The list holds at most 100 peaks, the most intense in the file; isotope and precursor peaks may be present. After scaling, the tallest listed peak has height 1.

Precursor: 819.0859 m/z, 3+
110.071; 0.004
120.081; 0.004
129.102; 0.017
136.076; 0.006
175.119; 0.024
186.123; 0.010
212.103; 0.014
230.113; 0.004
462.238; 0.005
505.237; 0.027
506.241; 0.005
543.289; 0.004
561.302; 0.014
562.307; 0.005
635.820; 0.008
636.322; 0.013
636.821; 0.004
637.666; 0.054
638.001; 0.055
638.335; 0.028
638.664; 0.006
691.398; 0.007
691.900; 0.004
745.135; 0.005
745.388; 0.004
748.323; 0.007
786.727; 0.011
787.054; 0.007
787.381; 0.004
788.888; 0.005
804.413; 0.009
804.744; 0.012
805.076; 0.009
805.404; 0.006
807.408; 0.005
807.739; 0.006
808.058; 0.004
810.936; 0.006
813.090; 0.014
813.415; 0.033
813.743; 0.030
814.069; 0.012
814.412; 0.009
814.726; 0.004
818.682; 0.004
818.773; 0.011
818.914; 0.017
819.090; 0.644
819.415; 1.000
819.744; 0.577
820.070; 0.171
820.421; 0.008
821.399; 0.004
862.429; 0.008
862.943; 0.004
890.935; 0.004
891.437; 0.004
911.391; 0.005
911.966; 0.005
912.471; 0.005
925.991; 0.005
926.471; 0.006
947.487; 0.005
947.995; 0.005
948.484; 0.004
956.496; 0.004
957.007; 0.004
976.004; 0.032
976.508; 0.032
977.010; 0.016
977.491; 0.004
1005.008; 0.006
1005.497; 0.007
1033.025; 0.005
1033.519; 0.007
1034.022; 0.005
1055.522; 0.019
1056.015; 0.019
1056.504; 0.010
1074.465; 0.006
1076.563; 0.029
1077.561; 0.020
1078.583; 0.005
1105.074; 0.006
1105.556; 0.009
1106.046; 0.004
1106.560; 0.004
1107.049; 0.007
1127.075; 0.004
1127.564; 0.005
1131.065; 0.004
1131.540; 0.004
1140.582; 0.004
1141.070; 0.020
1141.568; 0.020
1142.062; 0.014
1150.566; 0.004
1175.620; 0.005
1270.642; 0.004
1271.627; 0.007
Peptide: GTAVTDIRLAINRYYAGDNSER
Estimated probability: 99%
Mass error: +4.4 ppm | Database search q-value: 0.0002 | Protein match: Single-stranded DNA-binding protein (Amuc_1863, B2UN66) | Residues: 25-46 | Species: Akkermansia muciniphila | Precursor neutral mass: 2454.236 Da
Peak labels:
- 175.119: y1
- 505.237: y4
- 748.323: y7
- 911.391: y8
- 1074.465: y9
- 821.399: y14(2+)
- 230.113: b3
- 691.398: b13(2+)
- 976.004: b18(2+)
- 1033.025: b19(2+)
- 1076.563: b20(2+)
- 1141.070: b21(2+)
- 890.935: y15-NH3(2+)
- 947.487: y16-NH3(2+)
- 1005.008: y17-NH3(2+)
- 1055.522: y18-NH3(2+)
- 1105.074: y19-NH3(2+)
- 1140.582: y20-NH3(2+)
- 212.103: b3-H2O
- 813.090: precursor-H2O(3+)
- 813.415: precursor-NH3(3+)
- 136.076: Y immonium
- 506.241: y4 M+1
- 691.900: b13(2+) M+1
- 813.743: precursor-NH3(3+) M+1
- 891.437: y15-NH3(2+) M+1
- 947.995: y16-NH3(2+) M+1
- 976.508: b18(2+) M+1
- 977.010: b18(2+) M+2
- 1033.519: b19(2+) M+1
- 1034.022: b19(2+) M+2
- 1056.015: y18-NH3(2+) M+1
- 1141.568: b21(2+) M+1
- 1142.062: b21(2+) M+2

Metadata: Species sampled: Akkermansia muciniphila ATCC BAA-835. Conditions of this sample: strain: MucT (ATCC BAA-835); material: cells; medium: basal medium; treatment: vehicle control; time: 12 h. Proteolysis: trypsin. Fragmentation: HCD; instrument: Orbitrap Exploris 480.